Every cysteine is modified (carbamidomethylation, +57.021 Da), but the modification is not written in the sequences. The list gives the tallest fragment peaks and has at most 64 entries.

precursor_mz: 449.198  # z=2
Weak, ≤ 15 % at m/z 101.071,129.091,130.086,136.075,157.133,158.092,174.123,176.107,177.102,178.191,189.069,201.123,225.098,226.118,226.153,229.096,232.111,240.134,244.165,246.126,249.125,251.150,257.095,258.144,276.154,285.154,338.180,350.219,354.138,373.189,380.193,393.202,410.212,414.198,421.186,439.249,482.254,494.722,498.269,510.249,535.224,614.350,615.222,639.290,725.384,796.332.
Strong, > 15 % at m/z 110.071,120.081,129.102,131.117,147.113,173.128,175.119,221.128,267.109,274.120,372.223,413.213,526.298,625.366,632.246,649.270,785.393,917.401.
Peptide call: TFNNMDR (prob. 98%)
Theoretical neutral mass: 896.3811 Da
Share of listed intensity explained: 32%
Bond coverage: 5 of 6
Measured neutral mass: 896.381 Da
Assignments: immonium F (120.081); y1-NH3 (158.092); y1 (175.119); a2 (221.128); b2 (249.125); y3 (421.186); y4 (535.224); y5-NH3 (632.246); y5 (649.270); y6 (796.332)

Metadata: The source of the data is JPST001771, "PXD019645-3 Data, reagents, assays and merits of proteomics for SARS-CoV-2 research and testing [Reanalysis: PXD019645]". Conditions of this sample: material: cells. Protease used: trypsin. Instrument for these spectra: Orbitrap Fusion Lumos.